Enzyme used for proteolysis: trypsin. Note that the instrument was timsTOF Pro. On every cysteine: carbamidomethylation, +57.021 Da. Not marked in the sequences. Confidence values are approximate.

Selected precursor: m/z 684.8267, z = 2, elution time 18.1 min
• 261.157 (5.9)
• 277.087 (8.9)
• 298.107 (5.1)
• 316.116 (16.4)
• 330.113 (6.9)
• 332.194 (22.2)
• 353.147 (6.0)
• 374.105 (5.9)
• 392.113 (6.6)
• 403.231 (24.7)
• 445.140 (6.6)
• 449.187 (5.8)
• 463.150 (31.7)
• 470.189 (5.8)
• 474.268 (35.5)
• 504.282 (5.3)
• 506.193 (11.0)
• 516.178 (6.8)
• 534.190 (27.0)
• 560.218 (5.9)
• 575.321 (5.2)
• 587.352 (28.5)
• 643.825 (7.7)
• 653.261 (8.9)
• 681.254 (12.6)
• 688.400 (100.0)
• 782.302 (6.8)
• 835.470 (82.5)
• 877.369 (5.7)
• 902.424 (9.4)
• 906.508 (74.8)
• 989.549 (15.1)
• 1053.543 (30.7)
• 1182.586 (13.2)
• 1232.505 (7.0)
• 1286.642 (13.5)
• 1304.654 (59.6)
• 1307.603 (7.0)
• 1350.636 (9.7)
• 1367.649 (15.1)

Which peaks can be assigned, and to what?
261.157 → y2
277.087 → internal EM[Oxidation]
298.107 → b3-H2O
316.116 → b3
332.194 → y3
374.105 → internal DEM[Oxidation]-H2O
392.113 → internal DEM[Oxidation]
403.231 → y4
445.140 → b4-H2O
463.150 → b4
470.189 → b5-CH4SO
474.268 → y5
506.193 → a5
516.178 → b5-H2O
534.190 → b5
587.352 → y6
653.261 → a6
681.254 → b6
688.400 → y7
782.302 → b7
835.470 → y8
902.424 → b9-CH4SO
906.508 → y9
989.549 → y10-CH4SO
1053.543 → y10
1182.586 → y11

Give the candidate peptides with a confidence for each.
ADEM[Oxidation]AFTLAAANK - high, 99%